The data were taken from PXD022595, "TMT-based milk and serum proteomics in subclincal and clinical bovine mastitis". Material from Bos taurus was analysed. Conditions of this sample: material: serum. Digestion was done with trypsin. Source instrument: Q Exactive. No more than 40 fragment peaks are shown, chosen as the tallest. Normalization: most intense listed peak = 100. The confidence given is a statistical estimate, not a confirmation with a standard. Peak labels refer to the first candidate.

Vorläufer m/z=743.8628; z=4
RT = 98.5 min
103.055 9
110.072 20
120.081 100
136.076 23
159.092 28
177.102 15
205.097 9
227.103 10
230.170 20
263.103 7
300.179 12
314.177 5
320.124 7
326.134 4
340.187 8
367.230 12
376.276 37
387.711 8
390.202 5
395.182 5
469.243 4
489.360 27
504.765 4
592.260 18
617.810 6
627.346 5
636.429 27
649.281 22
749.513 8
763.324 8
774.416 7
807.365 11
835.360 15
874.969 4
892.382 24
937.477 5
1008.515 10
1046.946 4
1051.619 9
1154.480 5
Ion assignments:
- 376.276: y1
- 489.360: y2
- 636.429: y3
- 749.513: y4
- 1051.619: y7
- 390.202: b1
- 592.260: b3
- 649.281: b4
- 835.360: b5
- 892.382: b6
- 1154.480: b8
- 1046.946: b17(2+)
- 807.365: a5
- 177.102: GF-28 internal
- 205.097: GF internal
- 263.103: FD internal
- 320.124: GFD internal
- 110.072: imm H
- 120.081: imm F
- 159.092: imm W
- 230.170: whole tag
Rank 1: [+229.1629]-C[+57.0215]SDGWGFDATTLDEHGNMLFLK[+229.1629]
How sure: secure
Alternative assignments: -
Molecular formula: C126[13C]8H200N30[15N]2O40S2 | Calculated mass: 2971.4250 Da | Backbone bonds with an ion: 12 of 21 | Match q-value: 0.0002 | Protein: Hemopexin (HPX, Q3SZV7) | Location: 52-73 | Precursor neutral mass: 2971.422 Da